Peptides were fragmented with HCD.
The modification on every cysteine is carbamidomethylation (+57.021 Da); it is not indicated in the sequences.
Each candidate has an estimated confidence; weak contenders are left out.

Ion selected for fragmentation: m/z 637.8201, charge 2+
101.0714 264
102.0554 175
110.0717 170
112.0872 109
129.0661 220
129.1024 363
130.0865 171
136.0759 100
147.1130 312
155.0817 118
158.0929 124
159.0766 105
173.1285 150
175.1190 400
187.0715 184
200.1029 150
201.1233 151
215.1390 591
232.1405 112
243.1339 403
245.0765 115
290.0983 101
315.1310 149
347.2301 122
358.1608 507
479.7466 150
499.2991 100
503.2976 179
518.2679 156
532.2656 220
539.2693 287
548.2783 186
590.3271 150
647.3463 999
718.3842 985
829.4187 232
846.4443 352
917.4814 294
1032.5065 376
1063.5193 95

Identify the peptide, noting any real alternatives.
LEDAQAGSGTIGR - 0.99

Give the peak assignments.
101.0714 [Imm-Q] | 102.0554 [Imm-E] | 112.0872 [Imm-R-NH3] | 129.0661 [AG internal] | 158.0929 [y1-NH3] | 159.0766 [GT internal] | 175.1190 [y1] | 187.0715 [DA internal] | 200.1029 [AQ internal] | 215.1390 [a2] | 232.1405 [y2] | 243.1339 [b2] | 245.0765 [ED internal] | 315.1310 [DAQ internal] | 358.1608 [b3] | 503.2976 [y5] | 590.3271 [y6] | 647.3463 [y7] | 718.3842 [y8] | 829.4187 [y9-NH3] | 846.4443 [y9] | 917.4814 [y10] | 1032.5065 [y11]